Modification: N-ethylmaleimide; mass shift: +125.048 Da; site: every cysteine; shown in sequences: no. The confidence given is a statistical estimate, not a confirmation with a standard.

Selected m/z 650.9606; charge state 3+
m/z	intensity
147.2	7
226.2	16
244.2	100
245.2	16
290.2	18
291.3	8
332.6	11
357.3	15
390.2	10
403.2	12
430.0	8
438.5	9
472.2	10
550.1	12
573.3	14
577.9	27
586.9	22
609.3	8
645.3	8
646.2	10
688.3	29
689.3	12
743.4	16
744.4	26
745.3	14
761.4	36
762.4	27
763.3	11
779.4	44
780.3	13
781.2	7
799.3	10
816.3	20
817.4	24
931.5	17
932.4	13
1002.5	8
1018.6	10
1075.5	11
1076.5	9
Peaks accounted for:
- y1+, 147.2
- y2+, 244.2
- y3+, 357.3
- y4+, 472.2
- y5+, 573.3
- y6+, 688.3
- y7+, 817.4
- y8+, 931.5
- y9+, 1018.6
- y10+, 1075.5
- y11++, 586.9
- b4+, 550.1
- b5++, 332.6
- b6+, 779.4
- b6++, 390.2
- y2-H2O+, 226.2
- y7-H2O+, 799.3
- y11-H2O++, 577.9
- b2-H2O+, 290.2
- b3-H2O+, 403.2
- b5-H2O+, 646.2
- b6-H2O+, 761.4
- b9-H2O+, 1002.5
- precursor-H2O+++, 645.3
- y6+ iso1, 689.3
- b6+ iso1, 780.3
- y8+ iso1, 932.4
- y10+ iso1, 1076.5
Possible identities:
* (ac)-QHLENDPGSNEDTDIPK (0.85)
Mods: acetylation on the N-terminus
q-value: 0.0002
Species: Homo sapiens
Observed mass: 1949.860 Da

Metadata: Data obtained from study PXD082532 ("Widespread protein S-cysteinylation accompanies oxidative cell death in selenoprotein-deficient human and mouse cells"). The study's record names Homo sapiens and Mus musculus. Recorded for this sample: extract: in-gel tryptic digest. Enzyme: trypsin. Measured on Orbitrap Fusion Lumos (HCD). MS2 resolution: low (0.5 m/z tolerance).